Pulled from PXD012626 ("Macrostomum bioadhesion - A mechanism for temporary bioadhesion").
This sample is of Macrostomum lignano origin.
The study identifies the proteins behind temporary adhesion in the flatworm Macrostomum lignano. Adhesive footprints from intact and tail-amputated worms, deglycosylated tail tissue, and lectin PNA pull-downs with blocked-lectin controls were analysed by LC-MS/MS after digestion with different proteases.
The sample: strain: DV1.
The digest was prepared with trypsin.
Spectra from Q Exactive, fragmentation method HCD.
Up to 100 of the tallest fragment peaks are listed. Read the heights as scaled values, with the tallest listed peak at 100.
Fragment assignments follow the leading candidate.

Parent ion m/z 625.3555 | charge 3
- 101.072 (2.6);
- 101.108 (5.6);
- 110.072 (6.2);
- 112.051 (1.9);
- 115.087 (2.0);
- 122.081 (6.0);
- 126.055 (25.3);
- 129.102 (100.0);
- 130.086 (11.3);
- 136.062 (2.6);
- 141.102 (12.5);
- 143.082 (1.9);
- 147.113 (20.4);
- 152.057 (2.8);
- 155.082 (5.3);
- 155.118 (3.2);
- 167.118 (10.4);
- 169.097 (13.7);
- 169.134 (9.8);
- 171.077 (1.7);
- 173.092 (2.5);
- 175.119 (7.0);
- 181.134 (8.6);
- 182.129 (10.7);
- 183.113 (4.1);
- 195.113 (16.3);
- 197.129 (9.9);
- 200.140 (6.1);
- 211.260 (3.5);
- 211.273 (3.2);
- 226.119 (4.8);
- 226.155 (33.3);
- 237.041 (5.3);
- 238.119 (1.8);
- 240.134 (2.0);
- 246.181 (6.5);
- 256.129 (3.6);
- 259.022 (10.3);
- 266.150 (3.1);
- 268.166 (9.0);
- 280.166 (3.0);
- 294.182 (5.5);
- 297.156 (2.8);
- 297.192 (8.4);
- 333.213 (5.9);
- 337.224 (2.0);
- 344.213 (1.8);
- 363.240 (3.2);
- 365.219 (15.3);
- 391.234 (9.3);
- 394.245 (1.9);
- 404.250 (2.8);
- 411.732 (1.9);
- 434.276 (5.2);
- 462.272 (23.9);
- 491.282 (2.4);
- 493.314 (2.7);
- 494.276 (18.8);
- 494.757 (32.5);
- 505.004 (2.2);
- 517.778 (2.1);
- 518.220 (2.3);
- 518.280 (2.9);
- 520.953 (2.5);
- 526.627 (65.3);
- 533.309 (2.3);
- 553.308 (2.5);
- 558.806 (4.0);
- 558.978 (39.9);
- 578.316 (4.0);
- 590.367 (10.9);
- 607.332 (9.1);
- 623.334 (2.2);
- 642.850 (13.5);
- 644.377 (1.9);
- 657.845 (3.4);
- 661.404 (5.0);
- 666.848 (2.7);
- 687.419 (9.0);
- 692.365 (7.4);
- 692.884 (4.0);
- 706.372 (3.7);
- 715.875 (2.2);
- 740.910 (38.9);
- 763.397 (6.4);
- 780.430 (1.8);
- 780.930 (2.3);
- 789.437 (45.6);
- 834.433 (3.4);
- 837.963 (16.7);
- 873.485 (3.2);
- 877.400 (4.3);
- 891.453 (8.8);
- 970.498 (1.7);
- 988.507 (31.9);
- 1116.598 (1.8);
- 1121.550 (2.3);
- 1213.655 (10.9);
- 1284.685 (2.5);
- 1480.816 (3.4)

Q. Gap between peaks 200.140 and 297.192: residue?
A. The peaks are 97.052 apart, matching proline (P) with residue mass 97.053.

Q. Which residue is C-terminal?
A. K = lysine.

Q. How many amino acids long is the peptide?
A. Residue count: 20.

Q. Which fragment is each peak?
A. y1 +K 147.11 | y2 +V 246.18 | y3 +S 333.21 | y4 +A 404.25 | y5 +S 491.28 | y6 +S 578.32 | y8 +AN 763.40 | y9 +A 834.43 | y10 +G 891.45 | y11 +P 988.51 | y11^2 494.76 | y12 +K 1116.60 | y12^2 558.81 | y13 +P 1213.66 | y13^2 607.33 | y14 +A 1284.69 | y14^2 642.85 | y16 +PV 1480.82 | y16^2 740.91 | y17^2 +P 789.44 | y17^3 526.63 | y18^2 +P 837.96 | y18^3 558.98 | y19^2 +A 873.49 | b2 +KA 200.14 | b3 +P 297.19 | b4 +P 394.25 | b6 +PV 590.37 | b7 +A 661.40 | y1-H2O 129.10 | y1-NH3 130.09 | y11-H2O 970.50 | y17-H2O^2 780.43 | y17-NH3^2 780.93 | b2-H2O 182.13 | b2-NH3 183.11 | b3-NH3 280.17 | b7-NH3 644.38 | a1 101.11 | internal PGA 226.12 | internal APP 266.15 | internal PVA 268.17 | internal PPV 294.18 | internal PGAA 297.16 | internal PPVA 365.22 | internal PPPV 391.23 | internal PPPVA 462.27 | internal PVAPK 493.31

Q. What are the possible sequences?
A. KAPPPVAPKPGAANSSASVK (high)